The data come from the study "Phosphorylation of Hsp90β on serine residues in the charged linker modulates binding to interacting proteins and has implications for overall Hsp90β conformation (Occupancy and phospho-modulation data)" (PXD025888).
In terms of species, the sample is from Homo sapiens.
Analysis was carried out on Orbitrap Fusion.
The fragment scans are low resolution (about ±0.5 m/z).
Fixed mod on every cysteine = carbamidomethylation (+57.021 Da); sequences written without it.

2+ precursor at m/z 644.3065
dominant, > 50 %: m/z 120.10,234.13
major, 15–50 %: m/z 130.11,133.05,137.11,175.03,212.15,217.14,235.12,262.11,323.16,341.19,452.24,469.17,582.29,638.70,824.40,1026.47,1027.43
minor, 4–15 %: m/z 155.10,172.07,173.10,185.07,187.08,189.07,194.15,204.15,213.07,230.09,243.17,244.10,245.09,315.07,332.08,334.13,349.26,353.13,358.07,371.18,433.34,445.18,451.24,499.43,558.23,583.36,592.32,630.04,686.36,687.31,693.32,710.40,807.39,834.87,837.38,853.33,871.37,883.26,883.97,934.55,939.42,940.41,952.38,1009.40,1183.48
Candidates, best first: {"NFSDNQLQEGK(+8.01)": "high, 99%"}
Monoisotopic mass: 1286.5982 Da
Error: +0.2 ppm
Protein's organism: Homo sapiens
Precursor neutral mass: 1286.598 Da
What each peak is: 120.10 (immonium F) | 137.11 (y1-H2O) | 155.10 (y1) | 194.15 (y2-H2O) | 212.15 (y2) | 234.13 (a2) | 245.09 (b2-NH3) | 262.11 (b2) | 323.16 (y3-H2O) | 332.08 (b3-NH3) | 341.19 (y3) | 349.26 (b3) | 451.24 (y4-H2O) | 452.24 (y4-NH3) | 469.17 (y4) | 582.29 (y5) | 583.36 (y5 13C) | 693.32 (y6-NH3) | 710.40 (y6) | 807.39 (y7-NH3) | 824.40 (y7) | 939.42 (y8) | 940.41 (y8 13C) | 1009.40 (y9-NH3) | 1026.47 (y9) | 1027.43 (y9 13C)